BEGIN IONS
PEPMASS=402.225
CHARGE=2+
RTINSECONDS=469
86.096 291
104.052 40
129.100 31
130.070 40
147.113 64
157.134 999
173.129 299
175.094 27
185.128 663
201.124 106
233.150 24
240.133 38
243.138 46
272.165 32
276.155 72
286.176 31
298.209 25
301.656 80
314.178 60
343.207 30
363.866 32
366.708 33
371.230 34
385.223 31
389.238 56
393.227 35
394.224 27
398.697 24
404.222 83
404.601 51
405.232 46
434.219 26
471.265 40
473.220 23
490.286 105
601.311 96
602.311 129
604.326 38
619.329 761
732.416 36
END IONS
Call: ALETLEK
ID confidence: 99%
Formula: C35H62N8O13 | From protein: Transaldolase (tal, G4T0K0) | Protein positions: 311-317 | Protein's organism: Methylotuvimicrobium alcaliphilum | Measured neutral mass: 802.435 Da | Residues the ladder does not order: none
Identified fragments: 147.11: y1 | 276.16: y2 | 389.24: y3 | 490.29: y4 | 619.33: y5 | 732.42: y6 | 366.71: y6++ | 185.13: b2 | 371.23: y3-H2O | 301.66: y5-NH3++ | 157.13: a2 | 286.18: a3 | 393.23: parent-H2O++ | 473.22: int(ETLE) | 86.10: imm(L/I)

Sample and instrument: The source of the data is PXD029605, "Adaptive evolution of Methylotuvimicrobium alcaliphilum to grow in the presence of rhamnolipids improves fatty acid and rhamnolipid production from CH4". The sample is from Methylotuvimicrobium alcaliphilum 20Z. Recorded for this sample: material: cells; medium: Pi medium with methane. Enzyme: trypsin. What were the spectra measured on? 6550 iFunnel Q-TOF LC/MS.